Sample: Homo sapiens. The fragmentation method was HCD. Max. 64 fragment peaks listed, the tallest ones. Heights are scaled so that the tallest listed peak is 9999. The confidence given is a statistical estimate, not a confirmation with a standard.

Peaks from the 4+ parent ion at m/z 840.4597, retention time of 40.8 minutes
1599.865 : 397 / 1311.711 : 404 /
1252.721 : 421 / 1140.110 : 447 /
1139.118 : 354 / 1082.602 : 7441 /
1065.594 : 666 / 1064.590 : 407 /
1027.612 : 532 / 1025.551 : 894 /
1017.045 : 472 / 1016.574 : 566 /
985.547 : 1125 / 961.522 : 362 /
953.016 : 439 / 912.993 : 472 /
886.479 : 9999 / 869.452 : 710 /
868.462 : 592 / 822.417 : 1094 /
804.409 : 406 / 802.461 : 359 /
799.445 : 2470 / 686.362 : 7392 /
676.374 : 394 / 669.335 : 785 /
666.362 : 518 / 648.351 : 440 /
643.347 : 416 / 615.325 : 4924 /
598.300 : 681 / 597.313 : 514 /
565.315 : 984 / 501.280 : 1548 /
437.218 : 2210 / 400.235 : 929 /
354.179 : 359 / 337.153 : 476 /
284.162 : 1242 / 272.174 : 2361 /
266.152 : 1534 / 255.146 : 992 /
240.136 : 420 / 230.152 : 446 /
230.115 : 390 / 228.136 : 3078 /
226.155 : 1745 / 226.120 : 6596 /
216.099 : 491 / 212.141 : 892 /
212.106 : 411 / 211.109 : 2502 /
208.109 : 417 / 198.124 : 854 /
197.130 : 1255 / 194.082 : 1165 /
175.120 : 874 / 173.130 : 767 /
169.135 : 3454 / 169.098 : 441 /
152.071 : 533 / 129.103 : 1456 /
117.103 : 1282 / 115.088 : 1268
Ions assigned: y1 +R 175.120, y2 +P 272.174, y3 +Q 400.235, y4 +T 501.280, y5 +N 615.325, y6 +A 686.362, y7 +L 799.445, y8 +S 886.479, y9 +V 985.547, y10 +P 1082.602, y12 +TQ 1311.711, b2 +VQ 228.136, b20^2 1139.118, y2-NH3 255.146, y5-H2O 597.313, y5-NH3 598.300, y6-NH3 669.335, y8-H2O 868.462, y8-NH3 869.452, y10-H2O 1064.590, b2-NH3 211.109, int PV-CO 169.135, int PV 197.130, int QP-CO 198.124, int QT-H2O 212.106, int QS 216.099, int QP 226.120, int PK 226.155, int QT 230.115, int PVS-H2O 266.152, int PVS 284.162, int QPQ 354.179
Candidate sequences:
* VQPQPQPKPQVQLHVQSQTQPVSLANTQPR: 0.90
Modifications: none; Formula: C146H240N46O45; Monoisotopic mass: 3357.7906 Da; Mass error: +5.7 ppm; Cleavages seen: 12 of 29; Protein match: Zyxin (ZYX, Q15942); Position in protein: 224-253; Taxon: Homo sapiens; Neutral mass: 3357.810 Da